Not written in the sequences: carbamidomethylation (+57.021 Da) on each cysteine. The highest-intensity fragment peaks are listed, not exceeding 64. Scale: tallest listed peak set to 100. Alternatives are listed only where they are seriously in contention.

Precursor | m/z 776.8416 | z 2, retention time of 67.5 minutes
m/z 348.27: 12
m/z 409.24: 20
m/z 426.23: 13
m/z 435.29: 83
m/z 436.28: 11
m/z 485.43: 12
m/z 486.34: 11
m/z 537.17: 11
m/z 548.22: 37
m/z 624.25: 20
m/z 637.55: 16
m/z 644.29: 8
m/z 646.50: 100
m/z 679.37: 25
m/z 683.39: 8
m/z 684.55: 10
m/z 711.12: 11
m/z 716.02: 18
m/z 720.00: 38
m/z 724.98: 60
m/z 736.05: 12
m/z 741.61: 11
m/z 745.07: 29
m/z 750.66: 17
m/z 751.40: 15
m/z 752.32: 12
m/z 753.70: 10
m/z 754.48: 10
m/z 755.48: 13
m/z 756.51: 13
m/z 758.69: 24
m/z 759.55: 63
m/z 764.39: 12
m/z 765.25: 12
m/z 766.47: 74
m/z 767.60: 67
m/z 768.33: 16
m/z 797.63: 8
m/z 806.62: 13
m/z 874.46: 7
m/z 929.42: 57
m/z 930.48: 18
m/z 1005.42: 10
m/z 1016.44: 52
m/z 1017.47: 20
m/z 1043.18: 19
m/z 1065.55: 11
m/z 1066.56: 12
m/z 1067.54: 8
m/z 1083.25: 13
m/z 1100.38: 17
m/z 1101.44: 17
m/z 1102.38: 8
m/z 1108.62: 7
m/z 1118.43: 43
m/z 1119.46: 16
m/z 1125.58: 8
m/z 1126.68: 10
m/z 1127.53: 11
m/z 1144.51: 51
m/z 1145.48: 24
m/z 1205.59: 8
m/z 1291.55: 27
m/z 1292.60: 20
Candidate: NFM[Oxidation]QSYSMISSNK (confidence 99%)
Calculated monoisotopic mass: 1551.6698 Da
Error: -0.7 ppm
Explained intensity: 56%
Bonds covered: 10 of 12
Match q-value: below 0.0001
Measured neutral mass: 1551.669 Da
Peak assignments:
348.27  y3
409.24  b3
435.29  y4
436.28  y4 iso1
537.17  b4
548.22  y5
624.25  b5
646.50  y11^2+
679.37  y6
720.00  y12^2+
766.47  y7
874.46  b7
929.42  y8
930.48  y8 iso1
1005.42  b8
1016.44  y9
1017.47  y9 iso1
1100.38  b9-H2O
1101.44  b9-NH3
1102.38  b9-NH3 iso1
1118.43  b9
1119.46  b9 iso1
1127.53  y10-NH3
1144.51  y10
1145.48  y10 iso1
1205.59  b10
1291.55  y11

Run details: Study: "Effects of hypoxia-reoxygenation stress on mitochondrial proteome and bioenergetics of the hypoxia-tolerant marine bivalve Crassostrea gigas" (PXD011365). Sample source (organism): Magallana gigas. Recorded for this sample: material: gill mitochondria; extract: phosphoprotein-enriched mitochondrial proteins. Proteolysis was carried out with trypsin. Fragmented by CID. Fragment tolerance: 0.5 m/z.